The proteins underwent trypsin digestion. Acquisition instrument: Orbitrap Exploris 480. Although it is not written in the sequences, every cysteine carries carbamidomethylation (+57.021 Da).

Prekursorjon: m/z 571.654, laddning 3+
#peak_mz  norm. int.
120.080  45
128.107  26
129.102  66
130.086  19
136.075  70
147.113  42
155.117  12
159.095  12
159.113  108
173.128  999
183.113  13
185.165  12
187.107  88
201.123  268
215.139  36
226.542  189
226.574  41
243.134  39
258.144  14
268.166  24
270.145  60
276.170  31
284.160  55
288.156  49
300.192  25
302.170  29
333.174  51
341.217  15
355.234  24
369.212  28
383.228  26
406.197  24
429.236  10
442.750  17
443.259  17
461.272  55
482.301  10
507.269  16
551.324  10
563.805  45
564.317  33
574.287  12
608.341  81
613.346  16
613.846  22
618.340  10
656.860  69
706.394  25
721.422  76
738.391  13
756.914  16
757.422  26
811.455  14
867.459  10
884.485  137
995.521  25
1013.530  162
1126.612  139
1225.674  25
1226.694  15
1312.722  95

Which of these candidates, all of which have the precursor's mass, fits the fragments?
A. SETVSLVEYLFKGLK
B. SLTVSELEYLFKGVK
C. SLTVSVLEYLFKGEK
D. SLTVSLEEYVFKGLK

SLTVSVLEYLFKGEK (C). The b and y ion matches total 2 for A, 9 for B, 19 for C and 10 for D.

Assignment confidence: high
Annotated peaks:
| m/z | ion |
|---|---|
| 147.113 | y1 |
| 333.174 | y3 |
| 461.272 | y4 |
| 608.341 | y5 |
| 721.422 | y6 |
| 884.485 | y7 |
| 442.750 | y7^2 |
| 1013.530 | y8 |
| 507.269 | y8^2 |
| 1126.612 | y9 |
| 563.805 | y9^2 |
| 1225.674 | y10 |
| 613.346 | y10^2 |
| 1312.722 | y11 |
| 656.860 | y11^2 |
| 706.394 | y12^2 |
| 756.914 | y13^2 |
| 201.123 | b2 |
| 302.170 | b3 |
| 129.102 | y1-H2O |
| 130.086 | y1-NH3 |
| 258.144 | y2-H2O |
| 443.259 | y4-H2O |
| 867.459 | y7-NH3 |
| 995.521 | y8-H2O |
| 183.113 | b2-H2O |
| 284.160 | b3-H2O |
| 383.228 | b4-H2O |
| 811.455 | b8-H2O |
| 173.128 | a2 |
| 159.113 | internal-VS-CO |
| 187.107 | internal-VS |
| 215.139 | internal-LT |
| 243.134 | internal-LE |
| 270.145 | internal-TVS-H2O |
| 276.170 | internal-FK |
| 288.156 | internal-TVS |
| 300.192 | internal-SVL |
| 406.197 | internal-LEY |
| 429.236 | internal-SVLE |
| 120.080 | imm. F |
| 136.075 | imm. Y |
| 613.846 | y10^2 isotope |
| 757.422 | y13^2 isotope |